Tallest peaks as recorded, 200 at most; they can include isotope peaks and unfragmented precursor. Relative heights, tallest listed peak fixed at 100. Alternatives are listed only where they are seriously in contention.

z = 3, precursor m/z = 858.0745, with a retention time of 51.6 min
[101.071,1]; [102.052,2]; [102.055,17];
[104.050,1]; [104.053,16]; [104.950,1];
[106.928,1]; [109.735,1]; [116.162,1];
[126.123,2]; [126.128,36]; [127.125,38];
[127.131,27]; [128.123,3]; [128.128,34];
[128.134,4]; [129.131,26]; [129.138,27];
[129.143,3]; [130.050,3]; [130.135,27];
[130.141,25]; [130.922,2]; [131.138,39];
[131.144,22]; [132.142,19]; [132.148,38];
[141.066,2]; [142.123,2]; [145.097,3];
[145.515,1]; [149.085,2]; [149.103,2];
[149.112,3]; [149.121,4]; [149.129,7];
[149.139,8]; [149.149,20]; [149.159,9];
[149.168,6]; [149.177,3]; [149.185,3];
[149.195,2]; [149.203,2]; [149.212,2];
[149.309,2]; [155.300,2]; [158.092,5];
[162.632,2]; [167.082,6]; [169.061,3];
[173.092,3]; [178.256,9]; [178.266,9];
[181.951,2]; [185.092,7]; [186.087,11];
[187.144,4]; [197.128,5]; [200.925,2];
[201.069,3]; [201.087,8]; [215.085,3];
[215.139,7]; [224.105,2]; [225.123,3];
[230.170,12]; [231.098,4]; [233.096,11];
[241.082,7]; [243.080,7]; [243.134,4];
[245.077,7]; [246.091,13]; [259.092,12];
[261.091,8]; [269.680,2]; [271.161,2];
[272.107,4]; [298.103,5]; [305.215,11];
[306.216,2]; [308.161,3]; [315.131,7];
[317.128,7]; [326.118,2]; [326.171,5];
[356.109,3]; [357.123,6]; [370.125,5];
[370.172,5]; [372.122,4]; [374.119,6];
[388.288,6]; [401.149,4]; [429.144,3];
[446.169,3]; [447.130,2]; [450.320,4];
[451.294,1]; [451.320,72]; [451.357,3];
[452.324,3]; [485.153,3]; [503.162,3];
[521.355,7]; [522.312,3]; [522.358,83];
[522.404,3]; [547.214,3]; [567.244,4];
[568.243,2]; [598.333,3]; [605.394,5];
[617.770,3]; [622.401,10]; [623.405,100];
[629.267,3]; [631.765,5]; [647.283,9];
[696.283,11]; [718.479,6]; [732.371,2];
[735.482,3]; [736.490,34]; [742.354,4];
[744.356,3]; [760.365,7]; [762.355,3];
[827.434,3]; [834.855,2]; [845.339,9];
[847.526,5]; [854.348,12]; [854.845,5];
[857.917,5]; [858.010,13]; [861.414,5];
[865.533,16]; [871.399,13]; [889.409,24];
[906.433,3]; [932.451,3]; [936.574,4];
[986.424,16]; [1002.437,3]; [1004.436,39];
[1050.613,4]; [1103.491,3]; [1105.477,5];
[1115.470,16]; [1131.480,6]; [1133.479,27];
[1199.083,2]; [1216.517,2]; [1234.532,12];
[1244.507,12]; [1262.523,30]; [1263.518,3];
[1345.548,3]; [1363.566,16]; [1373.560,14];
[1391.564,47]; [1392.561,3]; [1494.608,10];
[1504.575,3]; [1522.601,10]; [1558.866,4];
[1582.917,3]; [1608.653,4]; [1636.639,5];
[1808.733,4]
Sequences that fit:
1. EMTERLEDEEEMNAELTAK(+304.21) | 99%
Calculated mass: 2571.2005 Da | Share of listed intensity explained: 80% | Backbone bonds with an ion: 15 of 18 | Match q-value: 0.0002
Assigned peaks:
a1: 102.06
immonium M: 104.05
tag reporter: 126.12
tag reporter: 126.13
tag reporter: 127.13
tag reporter: 127.13
tag reporter: 128.12
tag reporter: 128.13
tag reporter: 128.13
tag reporter: 129.13
tag reporter: 129.14
tag reporter: 129.14
tag reporter: 130.14
tag reporter: 130.14
tag reporter: 131.14
tag reporter: 131.14
tag reporter: 132.14
tag reporter: 132.15
internal TA-CO: 145.10
internal NA-CO: 158.09
internal TA: 173.09
internal NA: 186.09
internal LT-CO: 187.14
internal LT-H2O: 197.13
internal AE: 201.09
internal LT: 215.14
internal LE-H2O: 225.12
internal TE: 231.10
a2: 233.10
internal EE-H2O: 241.08
b2-H2O: 243.08
internal LE: 243.13
internal ED: 245.08
internal MN: 246.09
internal EE: 259.09
b2: 261.09
intact tag: 305.22
intact tag 13C: 306.22
internal NAE: 315.13
internal MNA: 317.13
internal EDE-H2O: 356.11
internal EDE: 374.12
internal EMNA: 446.17
y1: 451.32
y1 13C: 452.32
internal EDEE: 503.16
y2: 522.36
b9^2+: 567.24
y3-H2O: 605.39
y3: 623.41
b5-H2O: 629.27
b10^2+: 631.77
b5: 647.28
b11^2+: 696.28
y4-H2O: 718.48
a6: 732.37
y4: 736.49
b6-H2O: 742.35
b6: 760.37
b14-H2O^2+: 845.34
y5-H2O: 847.53
b14^2+: 854.35
b14^2+ 13C: 854.85
a7: 861.41
y5: 865.53
b7-H2O: 871.40
b7: 889.41
y6: 936.57
b8-H2O: 986.42
b8: 1004.44
y7: 1050.61
a9: 1105.48
b9-H2O: 1115.47
b9: 1133.48
a10: 1234.53
b10-H2O: 1244.51
b10: 1262.52
b10 13C: 1263.52
a11: 1363.57
b11-H2O: 1373.56
b11: 1391.56
b11 13C: 1392.56
a12: 1494.61
b12: 1522.60
a13: 1608.65
b13: 1636.64

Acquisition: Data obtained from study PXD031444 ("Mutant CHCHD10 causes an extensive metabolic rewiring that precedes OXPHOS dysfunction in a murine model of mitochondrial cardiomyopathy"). The sample comes from Mus musculus. Sample conditions: material: heart. The protein sample was treated with trypsin for digestion. These are HCD spectra acquired on Orbitrap Fusion Lumos.